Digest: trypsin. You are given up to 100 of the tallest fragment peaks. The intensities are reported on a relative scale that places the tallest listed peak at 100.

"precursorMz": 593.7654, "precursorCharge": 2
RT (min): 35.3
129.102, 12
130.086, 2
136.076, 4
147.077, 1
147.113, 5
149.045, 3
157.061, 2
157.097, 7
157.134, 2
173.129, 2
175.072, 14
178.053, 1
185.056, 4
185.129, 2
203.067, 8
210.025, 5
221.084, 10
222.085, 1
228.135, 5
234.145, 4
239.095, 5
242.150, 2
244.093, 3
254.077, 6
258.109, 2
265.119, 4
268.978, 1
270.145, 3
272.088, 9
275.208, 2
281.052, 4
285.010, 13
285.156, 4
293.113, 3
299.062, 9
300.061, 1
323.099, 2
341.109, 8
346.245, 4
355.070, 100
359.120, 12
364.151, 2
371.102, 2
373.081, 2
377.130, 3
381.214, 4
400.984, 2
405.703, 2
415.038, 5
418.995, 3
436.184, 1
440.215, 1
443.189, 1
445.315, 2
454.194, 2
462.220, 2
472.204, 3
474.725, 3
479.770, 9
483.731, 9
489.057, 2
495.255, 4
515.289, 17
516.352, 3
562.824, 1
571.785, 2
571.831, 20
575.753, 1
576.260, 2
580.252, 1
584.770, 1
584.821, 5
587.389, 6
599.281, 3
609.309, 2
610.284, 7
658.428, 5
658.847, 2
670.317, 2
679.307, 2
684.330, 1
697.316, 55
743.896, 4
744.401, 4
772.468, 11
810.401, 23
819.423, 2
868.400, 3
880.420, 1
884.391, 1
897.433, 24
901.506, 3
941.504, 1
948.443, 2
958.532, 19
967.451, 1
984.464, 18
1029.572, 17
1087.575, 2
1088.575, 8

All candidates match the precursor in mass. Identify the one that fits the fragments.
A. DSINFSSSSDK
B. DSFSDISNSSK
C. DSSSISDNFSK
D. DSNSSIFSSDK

Choose C, DSSSISDNFSK.

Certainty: 0.99
Ions assigned: y6 (697.32), y8 (897.43), y7 (810.40), y9 (984.46), a2 (175.07), b4-H2O (359.12), y1-H2O (129.10), y9-H2O++ (483.73), b3-H2O (272.09), b2 (203.07), y5 (610.28), y1 (147.11), y2 (234.15), b2-H2O (185.06), y4 (495.26), y3 (381.21), b4 (377.13), b5-H2O (472.20), y1-NH3 (130.09), y6-H2O (679.31), y7++ (405.70), y8-H2O++ (440.22)